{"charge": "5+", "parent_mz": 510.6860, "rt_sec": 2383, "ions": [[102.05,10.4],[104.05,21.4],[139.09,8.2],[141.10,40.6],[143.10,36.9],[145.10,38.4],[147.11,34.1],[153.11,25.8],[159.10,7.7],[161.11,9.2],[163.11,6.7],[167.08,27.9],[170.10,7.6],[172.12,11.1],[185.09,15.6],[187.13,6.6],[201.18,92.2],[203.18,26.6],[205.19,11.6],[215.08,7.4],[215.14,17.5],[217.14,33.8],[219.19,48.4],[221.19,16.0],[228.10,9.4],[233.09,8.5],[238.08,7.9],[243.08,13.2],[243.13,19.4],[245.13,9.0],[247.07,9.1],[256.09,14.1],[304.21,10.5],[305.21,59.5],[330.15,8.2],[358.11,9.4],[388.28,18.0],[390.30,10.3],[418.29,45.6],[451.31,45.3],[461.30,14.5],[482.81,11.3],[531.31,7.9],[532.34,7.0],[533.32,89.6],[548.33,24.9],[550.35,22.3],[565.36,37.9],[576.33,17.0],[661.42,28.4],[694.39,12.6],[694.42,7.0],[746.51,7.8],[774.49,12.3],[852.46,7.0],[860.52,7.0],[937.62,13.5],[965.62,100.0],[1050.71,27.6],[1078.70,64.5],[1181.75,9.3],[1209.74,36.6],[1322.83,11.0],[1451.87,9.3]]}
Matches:
* [iTRAQ8plex]-IDK[iTRAQ8plex]LMIEMDGTENK[iTRAQ8plex] 99%
Calculated monoisotopic mass: 2548.4009 Da | Explained intensity: 46% | Bonds covered: 11 of 13 | Observed mass: 2548.394 Da | Order not shown by the fragments: M8-D9, G10-T11
Assignments: y1 451.31, y2 565.36, y3 694.39, y5 852.46, b1 418.29, b2 533.32, b3 965.62, b4 1078.70, b5 1209.74, b6 1322.83, b7 1451.87, y2-NH3 548.33, a1 390.30, a3 937.62, a4 1050.71, a5 1181.75, DK[iTRAQ8plex]L internal 661.42, imm. E 102.05, imm. M 104.05, tag ion 305.21

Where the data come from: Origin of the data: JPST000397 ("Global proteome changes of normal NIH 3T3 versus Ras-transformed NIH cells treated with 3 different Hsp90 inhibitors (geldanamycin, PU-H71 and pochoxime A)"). The sample analysed here came from Mus musculus. The digesting enzyme was trypsin. Measured on TripleTOF 5600.